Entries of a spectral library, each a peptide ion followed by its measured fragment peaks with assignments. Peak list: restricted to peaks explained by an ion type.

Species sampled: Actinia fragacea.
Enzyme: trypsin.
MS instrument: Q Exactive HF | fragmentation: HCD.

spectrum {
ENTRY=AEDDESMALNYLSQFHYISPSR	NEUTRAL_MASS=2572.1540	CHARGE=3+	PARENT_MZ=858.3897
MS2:
add_peak(101.07, 196) [imm Q]
add_peak(102.06, 213) [imm E]
add_peak(110.07, 708) [imm H]
add_peak(120.08, 295) [imm F]
add_peak(136.08, 347) [imm Y]
add_peak(173.13, 116) [int(LS-CO)]
add_peak(175.12, 300) [y1]
add_peak(185.09, 173) [int(SP)]
add_peak(201.12, 124) [int(LS)]
add_peak(216.10, 114) [int(SQ)]
add_peak(217.08, 106) [int(ES)]
add_peak(245.08, 162) [int(ED)]
add_peak(342.09, 138) [int(EDD-H2O)]
add_peak(359.20, 161) [y3]
add_peak(360.10, 126) [int(EDD)]
add_peak(430.22, 427) [y7++]
add_peak(446.24, 594) [y4]
add_peak(503.76, 146) [y8++]
add_peak(559.32, 639) [y5]
add_peak(611.30, 371) [y10++]
add_peak(667.85, 104) [y11++]
add_peak(722.38, 1000) [y6]
add_peak(806.40, 443) [y13++]
add_peak(862.94, 162) [y14++]
add_peak(898.46, 236) [y15++]
add_peak(898.96, 302) [y15++ M+1]
add_peak(1006.51, 341) [y8]
add_peak(1221.60, 200) [y10]
}
Match probability: 0.99

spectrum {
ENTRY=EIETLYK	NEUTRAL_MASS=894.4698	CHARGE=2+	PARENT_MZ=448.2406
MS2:
add_peak(102.05, 506) [a1]
add_peak(129.10, 299) [y1-H2O]
add_peak(130.09, 272) [y1-NH3]
add_peak(136.07, 419) [imm Y]
add_peak(147.11, 601) [y1]
add_peak(203.10, 39) [int(ET-CO)]
add_peak(213.09, 224) [int(ET-H2O)]
add_peak(215.14, 730) [a2]
add_peak(225.12, 243) [b2-H2O]
add_peak(231.10, 111) [int(ET)]
add_peak(243.13, 71) [b2]
add_peak(249.16, 93) [int(LY-CO)]
add_peak(277.15, 35) [int(LY)]
add_peak(292.16, 116) [y2-H2O]
add_peak(310.17, 1000) [y2]
add_peak(344.18, 155) [a3]
add_peak(354.16, 117) [b3-H2O]
add_peak(423.26, 255) [y3]
add_peak(455.21, 117) [b4-H2O]
add_peak(524.30, 509) [y4]
add_peak(635.34, 469) [y5-H2O]
add_peak(653.35, 708) [y5]
add_peak(766.43, 32) [y6]
}
Match probability: 0.99

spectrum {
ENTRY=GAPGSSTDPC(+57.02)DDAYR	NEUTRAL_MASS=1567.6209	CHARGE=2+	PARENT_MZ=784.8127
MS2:
add_peak(101.07, 44) [a2]
add_peak(127.09, 40) [int(PG-CO)]
add_peak(136.08, 25) [imm Y]
add_peak(155.08, 182) [int(PG)]
add_peak(175.12, 68) [y1]
add_peak(224.10, 34) [int(PGS-H2O)]
add_peak(226.12, 30) [b3]
add_peak(242.11, 154) [int(PGS)]
add_peak(283.14, 41) [b4]
add_peak(329.14, 33) [int(PGSS)]
add_peak(370.17, 35) [b5]
add_peak(409.22, 112) [y3]
add_peak(448.68, 47) [y7++]
add_peak(524.24, 78) [y4]
add_peak(545.22, 348) [int(PGSSTD)]
add_peak(711.78, 134) [y13-H2O++]
add_peak(720.78, 654) [y13++]
add_peak(896.35, 1000) [y7]
add_peak(1011.38, 156) [y8]
add_peak(1112.42, 119) [y9]
add_peak(1199.46, 118) [y10]
add_peak(1286.48, 123) [y11]
add_peak(1343.51, 162) [y12]
add_peak(1440.56, 40) [y13]
}
Match probability: 0.99

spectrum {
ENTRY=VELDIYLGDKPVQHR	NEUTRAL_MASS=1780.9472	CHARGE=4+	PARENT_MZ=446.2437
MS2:
add_peak(102.05, 60) [imm E]
add_peak(110.07, 31) [imm H]
add_peak(136.08, 957) [imm Y]
add_peak(143.12, 37) [int(LG-CO)]
add_peak(171.11, 38) [int(LG)]
add_peak(173.06, 33) [int(GD)]
add_peak(175.12, 156) [y1]
add_peak(197.13, 66) [int(PV)]
add_peak(201.12, 385) [a2]
add_peak(229.12, 396) [b2]
add_peak(244.13, 57) [int(DK)]
add_peak(249.16, 127) [int(IY-CO)]
add_peak(277.15, 67) [int(IY)]
add_peak(312.18, 64) [y2]
add_peak(318.68, 65) [y5++]
add_peak(340.15, 60) [int(ELD-H2O)]
add_peak(342.20, 87) [b3]
add_peak(358.16, 83) [int(ELD)]
add_peak(382.73, 142) [y6++]
add_peak(392.18, 71) [int(DIY)]
add_peak(440.24, 99) [y3]
add_peak(457.23, 218) [b4]
add_peak(459.75, 31) [y8-H2O++]
add_peak(468.75, 309) [y8++]
add_peak(471.24, 46) [int(ELDI)]
add_peak(525.29, 351) [y9++]
add_peak(539.30, 70) [y4]
add_peak(542.32, 54) [a5]
add_peak(570.31, 56) [b5]
add_peak(606.82, 153) [y10++]
add_peak(619.33, 54) [y5-NH3]
add_peak(636.35, 1000) [y5]
add_peak(663.37, 51) [y11++]
add_peak(720.88, 52) [y12++]
add_peak(721.38, 60) [y12++ M+1]
add_peak(764.45, 83) [y6]
add_peak(936.50, 127) [y8]
}
Match probability: 0.99

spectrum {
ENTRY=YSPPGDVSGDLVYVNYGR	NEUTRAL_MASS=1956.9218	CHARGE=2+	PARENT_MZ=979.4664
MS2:
add_peak(136.08, 99) [imm Y]
add_peak(175.12, 35) [y1]
add_peak(270.11, 26) [int(PGD)]
add_peak(367.16, 126) [int(PPGD)]
add_peak(466.23, 27) [int(PPGDV)]
add_peak(509.24, 30) [y4]
add_peak(608.31, 23) [y5]
add_peak(771.38, 71) [y6]
add_peak(805.89, 78) [y15++]
add_peak(845.42, 20) [y16-H2O++]
add_peak(854.42, 1000) [y16++]
add_peak(870.45, 35) [y7]
add_peak(1155.58, 38) [y10]
add_peak(1242.61, 104) [y11]
add_peak(1341.68, 52) [y12]
add_peak(1513.73, 37) [y14]
add_peak(1610.78, 101) [y15]
}
Match probability: 0.99

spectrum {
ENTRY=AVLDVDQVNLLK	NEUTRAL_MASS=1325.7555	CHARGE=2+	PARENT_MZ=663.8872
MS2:
add_peak(101.07, 97) [imm Q]
add_peak(129.10, 408) [y1-H2O]
add_peak(130.09, 123) [y1-NH3]
add_peak(143.12, 1000) [a2]
add_peak(147.11, 264) [y1]
add_peak(171.11, 717) [b2]
add_peak(201.12, 307) [int(LD-CO)]
add_peak(228.13, 119) [int(QV)]
add_peak(229.12, 308) [int(LD)]
add_peak(244.09, 101) [int(DQ)]
add_peak(260.20, 116) [y2]
add_peak(284.20, 71) [b3]
add_peak(328.19, 77) [int(VLD)]
add_peak(341.22, 64) [int(NLL)]
add_peak(343.16, 75) [int(VDQ)]
add_peak(373.28, 76) [y3]
add_peak(399.22, 189) [b4]
add_peak(487.32, 224) [y4]
add_peak(586.39, 99) [y5]
add_peak(697.42, 59) [y6-NH3]
add_peak(714.45, 154) [y6]
add_peak(829.48, 464) [y7]
add_peak(928.55, 335) [y8]
add_peak(1043.57, 518) [y9]
add_peak(1156.66, 329) [y10]
}
Match probability: 0.99